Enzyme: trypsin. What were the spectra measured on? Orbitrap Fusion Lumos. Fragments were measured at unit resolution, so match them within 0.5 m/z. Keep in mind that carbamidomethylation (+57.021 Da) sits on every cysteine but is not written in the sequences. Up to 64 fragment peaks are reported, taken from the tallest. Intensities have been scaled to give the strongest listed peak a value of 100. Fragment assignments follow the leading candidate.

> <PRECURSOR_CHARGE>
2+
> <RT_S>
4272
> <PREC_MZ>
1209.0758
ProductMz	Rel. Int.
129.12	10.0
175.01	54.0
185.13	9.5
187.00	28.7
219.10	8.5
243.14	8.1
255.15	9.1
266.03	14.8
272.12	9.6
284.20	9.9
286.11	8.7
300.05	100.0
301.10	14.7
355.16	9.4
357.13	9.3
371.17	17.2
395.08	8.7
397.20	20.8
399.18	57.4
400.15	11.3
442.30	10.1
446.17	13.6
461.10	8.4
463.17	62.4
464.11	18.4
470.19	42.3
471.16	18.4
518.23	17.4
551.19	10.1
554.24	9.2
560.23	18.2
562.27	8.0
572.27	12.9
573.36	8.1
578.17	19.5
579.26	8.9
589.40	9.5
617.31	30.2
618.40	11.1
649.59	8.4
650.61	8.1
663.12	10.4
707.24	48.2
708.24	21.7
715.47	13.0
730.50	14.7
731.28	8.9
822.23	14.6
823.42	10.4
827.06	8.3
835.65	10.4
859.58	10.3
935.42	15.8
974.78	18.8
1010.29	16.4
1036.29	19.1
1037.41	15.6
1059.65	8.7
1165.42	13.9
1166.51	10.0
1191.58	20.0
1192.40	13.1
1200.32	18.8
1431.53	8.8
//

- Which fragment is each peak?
  b3 = 300.05 | y3 = 463.17 | b4 = 399.18 | y1 = 175.01 | y5 = 707.24 | b5 = 470.19 | b6 = 617.31 | b2 = 187.00 | y5 M+1 = 708.24 | y4 = 578.17 | y8 = 1036.29 | y3 M+1 = 464.11 | b5 M+1 = 471.16 | y4-H2O = 560.23 | a4 = 371.17 | y7 = 935.42 | y8 M+1 = 1037.41 | y6 = 822.23 | y9 = 1165.42 | y3-NH3 = 446.17 | b4 M+1 = 400.15 | b6 M+1 = 618.40 | a5 = 442.30 | y9 M+1 = 1166.51 | a3 = 272.12 | y4 M+1 = 579.26 | y2-NH3 = 286.11 | y17++ = 1059.65

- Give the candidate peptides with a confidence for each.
  #1 DALVAFLEQHQETLDEDCKR - almost certain, 99%

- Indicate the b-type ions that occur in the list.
  b2, b3, b4, b5 and b6.

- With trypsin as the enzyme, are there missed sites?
  1 in total, after K19.

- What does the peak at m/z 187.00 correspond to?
  mz=187.00; ion=b2; description=the first 2 residues (DA), charge 1+

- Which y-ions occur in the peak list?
  y1, y3, y4, y5, y6, y7, y8, y9 and y17.